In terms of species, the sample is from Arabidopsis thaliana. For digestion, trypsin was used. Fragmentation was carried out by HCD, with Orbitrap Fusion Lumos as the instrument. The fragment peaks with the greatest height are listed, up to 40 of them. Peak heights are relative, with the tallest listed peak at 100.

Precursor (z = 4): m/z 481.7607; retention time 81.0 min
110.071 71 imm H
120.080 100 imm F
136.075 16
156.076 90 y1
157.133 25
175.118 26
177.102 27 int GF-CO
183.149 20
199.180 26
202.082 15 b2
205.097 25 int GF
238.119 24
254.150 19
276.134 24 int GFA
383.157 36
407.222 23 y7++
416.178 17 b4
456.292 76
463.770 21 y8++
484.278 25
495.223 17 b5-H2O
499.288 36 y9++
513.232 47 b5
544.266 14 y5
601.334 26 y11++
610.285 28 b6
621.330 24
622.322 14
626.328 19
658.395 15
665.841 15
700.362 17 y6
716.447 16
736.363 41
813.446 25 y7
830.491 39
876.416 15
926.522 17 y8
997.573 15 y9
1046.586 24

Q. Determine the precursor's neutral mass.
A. With 1.00728 as the proton mass, (m/z − 1.00728) × 4 = 1923.014 Da.

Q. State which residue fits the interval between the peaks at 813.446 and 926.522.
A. Peak-to-peak difference 113.076; matches leucine or isoleucine (L/I), residue mass 113.084.

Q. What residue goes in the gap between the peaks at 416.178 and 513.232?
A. A residue mass of 97.053, that of proline (P), matches the observed gap of 97.054.

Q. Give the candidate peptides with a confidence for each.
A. NSVDPPIGFALIRPPGHH, probability 99%

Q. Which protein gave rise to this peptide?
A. Histone deacetylase 14, chloroplastic (HDA14, Q941D6), residues 185 to 202 (other genes whose proteins hold it: 3).

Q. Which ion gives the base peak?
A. The ion at m/z 120.080 is imm F, corresponding to the immonium ion of phenylalanine.

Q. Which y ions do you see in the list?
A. y1, y5, y6, y7, y8, y9 and y11.